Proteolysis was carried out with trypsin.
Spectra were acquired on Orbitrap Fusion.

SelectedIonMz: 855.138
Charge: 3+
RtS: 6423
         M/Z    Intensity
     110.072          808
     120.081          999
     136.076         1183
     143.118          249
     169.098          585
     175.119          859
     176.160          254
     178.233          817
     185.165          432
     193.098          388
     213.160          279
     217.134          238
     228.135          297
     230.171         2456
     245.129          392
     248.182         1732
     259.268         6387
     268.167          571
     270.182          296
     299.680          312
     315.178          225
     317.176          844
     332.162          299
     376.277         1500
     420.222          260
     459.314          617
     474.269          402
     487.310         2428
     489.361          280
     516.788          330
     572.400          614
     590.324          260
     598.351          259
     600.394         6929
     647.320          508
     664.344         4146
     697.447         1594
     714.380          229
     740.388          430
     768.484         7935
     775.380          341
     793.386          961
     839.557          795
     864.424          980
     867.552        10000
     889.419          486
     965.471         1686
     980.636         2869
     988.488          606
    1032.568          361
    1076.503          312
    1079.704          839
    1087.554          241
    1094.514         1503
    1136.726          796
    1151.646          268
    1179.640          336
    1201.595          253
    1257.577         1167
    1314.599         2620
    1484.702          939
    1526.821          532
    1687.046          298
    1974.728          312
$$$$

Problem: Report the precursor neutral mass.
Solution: (m/z − 1.00728) × 3 = 2562.392 Da.

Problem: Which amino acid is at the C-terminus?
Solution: R = arginine.

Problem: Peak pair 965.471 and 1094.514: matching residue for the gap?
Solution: A gap of 129.043 fits glutamate (E), residue mass 129.043.

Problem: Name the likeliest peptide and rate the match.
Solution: [+229.1629]-TGVIPAVIVGIGYETAEPFSSAR 99%

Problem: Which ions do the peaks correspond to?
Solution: y1 175.119, y4 420.222, y6 664.344, y7 793.386, y8 864.424, y9 965.471, y10 1094.514, y11 1257.577, y12 1314.599, y14 1484.702, b3 487.310, b4 600.394, b5 697.447, b6 768.484, b7 867.552, b8 980.636, b9 1079.704, b10 1136.726, y3-H2O 315.178, y6-NH3 647.320, y7-H2O 775.380, y10-H2O 1076.503, a3 459.314, a4 572.400, a7 839.557, internal PA 169.098, internal VI-CO 185.165, internal VI 213.160, internal PF-CO 217.134, internal GIG 228.135, internal PF 245.129, internal PAV 268.167, internal GVI 270.182, internal PFS 332.162, imm. F 120.081, imm. Y 136.076, tag ion 230.171
Another precursor seems to contribute: [+229.1629]-RPDYISAFWNVVNWDEVAR, 3+, precursor 856.11. Ions: y4 474.269, b3 598.351, y7 889.419, y8 988.488, b7 1032.568, y9 1087.554, b8 1179.640, y10 1201.595